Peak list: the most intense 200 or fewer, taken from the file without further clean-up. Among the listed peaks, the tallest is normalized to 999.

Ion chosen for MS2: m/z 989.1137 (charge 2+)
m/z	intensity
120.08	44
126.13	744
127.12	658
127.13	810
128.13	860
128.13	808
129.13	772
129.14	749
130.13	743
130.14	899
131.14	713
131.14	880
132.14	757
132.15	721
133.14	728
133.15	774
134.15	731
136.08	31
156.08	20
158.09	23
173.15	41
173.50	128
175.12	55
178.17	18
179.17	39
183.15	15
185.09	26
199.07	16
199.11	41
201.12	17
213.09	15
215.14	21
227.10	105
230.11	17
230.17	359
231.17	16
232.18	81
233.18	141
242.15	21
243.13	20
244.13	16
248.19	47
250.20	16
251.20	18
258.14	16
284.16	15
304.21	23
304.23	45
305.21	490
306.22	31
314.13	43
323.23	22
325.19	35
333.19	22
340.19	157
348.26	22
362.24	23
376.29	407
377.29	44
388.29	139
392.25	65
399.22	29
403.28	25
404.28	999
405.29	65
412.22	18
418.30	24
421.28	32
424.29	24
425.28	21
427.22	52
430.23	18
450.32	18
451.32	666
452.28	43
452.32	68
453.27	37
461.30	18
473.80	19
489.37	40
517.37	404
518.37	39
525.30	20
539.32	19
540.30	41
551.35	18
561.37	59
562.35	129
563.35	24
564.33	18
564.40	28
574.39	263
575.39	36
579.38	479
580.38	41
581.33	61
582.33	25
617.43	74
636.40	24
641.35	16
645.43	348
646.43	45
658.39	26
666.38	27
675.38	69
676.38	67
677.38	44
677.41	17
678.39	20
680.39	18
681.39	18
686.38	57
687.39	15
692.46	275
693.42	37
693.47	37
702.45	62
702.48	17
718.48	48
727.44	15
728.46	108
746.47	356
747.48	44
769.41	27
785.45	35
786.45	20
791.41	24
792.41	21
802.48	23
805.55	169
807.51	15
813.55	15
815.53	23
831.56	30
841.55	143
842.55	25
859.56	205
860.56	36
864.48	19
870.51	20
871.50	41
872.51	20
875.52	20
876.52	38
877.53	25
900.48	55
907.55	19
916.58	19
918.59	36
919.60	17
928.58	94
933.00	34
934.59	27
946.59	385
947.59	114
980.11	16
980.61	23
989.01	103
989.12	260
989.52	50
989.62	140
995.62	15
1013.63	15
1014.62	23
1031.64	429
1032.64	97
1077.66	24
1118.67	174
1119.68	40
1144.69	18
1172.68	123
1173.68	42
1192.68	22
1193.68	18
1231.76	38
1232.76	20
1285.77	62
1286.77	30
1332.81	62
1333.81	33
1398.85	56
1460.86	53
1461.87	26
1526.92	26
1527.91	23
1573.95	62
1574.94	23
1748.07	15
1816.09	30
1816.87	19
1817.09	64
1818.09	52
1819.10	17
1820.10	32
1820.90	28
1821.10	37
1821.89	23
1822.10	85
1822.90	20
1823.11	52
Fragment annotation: 451.32 y(1) +K(tmtpro) | 579.38 y(2) +Q | 692.46 y(3) +I | 805.55 y(4) +L | 934.59 y(5) +E | 1031.64 y(6) +P | 1118.67 y(7) +S | 1231.76 y(8) +L | 1332.81 y(9) +T | 1460.86 y(11) +GA | 1573.95 y(12) +L | 404.28 b(1) +(tmtpro)-V | 517.37 b(2) +L | 574.39 b(3) +G | 645.43 b(4) +A | 746.47 b(5) +T | 859.56 b(6) +L | 946.59 b(7) +S | 1172.68 b(9) +PE | 1285.77 b(10) +L | 1398.85 b(11) +I | 1526.92 b(12) +Q | 561.37 y(2)-H2O | 562.35 y(2)-NH3 | 916.58 y(5)-H2O | 1013.63 y(6)-H2O | 1014.62 y(6)-NH3 | 658.39 y(9)-NH3(2+) | 693.42 y(10)-H2O(2+) | 728.46 b(5)-H2O | 841.55 b(6)-H2O | 928.58 b(7)-H2O | 376.29 a(1) | 489.37 a(2) | 617.43 a(4) | 718.48 a(5) | 831.56 a(6) | 918.59 a(7) | 1144.69 a(9) | 980.11 precursor-H2O(2+) | 989.12 precursor(2+) | 185.09 int SP | 199.11 int PE-CO | 201.12 int LS | 215.14 int TL | 227.10 int PE | 230.11 int GAT | 242.15 int IQ | 243.13 int EL | 314.13 int SPE | 340.19 int PEL | 399.22 int TLSP | 427.22 int LSPE | 453.27 int PELI | 581.33 int PELIQ | 305.21 cleaved tag | 126.13 tag reporter | 127.12 tag reporter | 127.13 tag reporter | 128.13 tag reporter | 128.13 tag reporter | 129.13 tag reporter | 129.14 tag reporter | 130.13 tag reporter | 130.14 tag reporter | 131.14 tag reporter | 131.14 tag reporter | 132.14 tag reporter | 132.15 tag reporter | 133.14 tag reporter | 133.15 tag reporter | 134.15 tag reporter | 306.22 cleaved tag 13C | 377.29 a(1) 13C | 405.29 b(1) 13C | 452.32 y(1) 13C | 518.37 b(2) 13C | 563.35 y(2)-NH3 13C | 575.39 b(3) 13C | 580.38 y(2) 13C | 582.33 int PELIQ 13C | 646.43 b(4) 13C | 693.47 y(3) 13C | 747.48 b(5) 13C | 842.55 b(6)-H2O 13C | 860.56 b(6) 13C | 919.60 a(7) 13C | 947.59 b(7) 13C | 980.61 precursor-H2O(2+) 13C | 989.62 precursor(2+) 13C | 1032.64 y(6) 13C | 1119.68 y(7) 13C | 1173.68 b(9) 13C | 1232.76 y(8) 13C | 1286.77 b(10) 13C | 1333.81 y(9) 13C | 1461.87 y(11) 13C | 1527.91 b(12) 13C | 1574.94 y(12) 13C
Top candidate: (tmtpro)-VLGATLSPELIQK(tmtpro)
Probability: 99%
Other contenders: none in contention
Modifications: a TMTpro tag on the N-terminus and a TMTpro tag on K13
Elemental formula: C78[13C]14H159N17[15N]4O25
Monoisotopic mass: 1976.2167 Da
Mass error: -2.0 ppm
Intensity explained: 86%
Backbone bonds with an ion: 12 of 12
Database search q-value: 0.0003
From protein: Aminopeptidase (Npepps, F1M9V7)
Order not fixed by the main ion series: none

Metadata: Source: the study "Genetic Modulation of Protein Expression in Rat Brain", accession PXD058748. Sampled organism(s): Rattus norvegicus. Brain proteomes of two parental rat strains and 29 HXB/BXH recombinant inbred strains were profiled by TMT-based proteomics to map genetic regulation of protein expression. Runs are fractions of pooled TMT-labelled samples, so individual strains are mixed within each run. Sample details: material: whole brain. The protease here was trypsin. Instrument and fragmentation method: Orbitrap Fusion, HCD.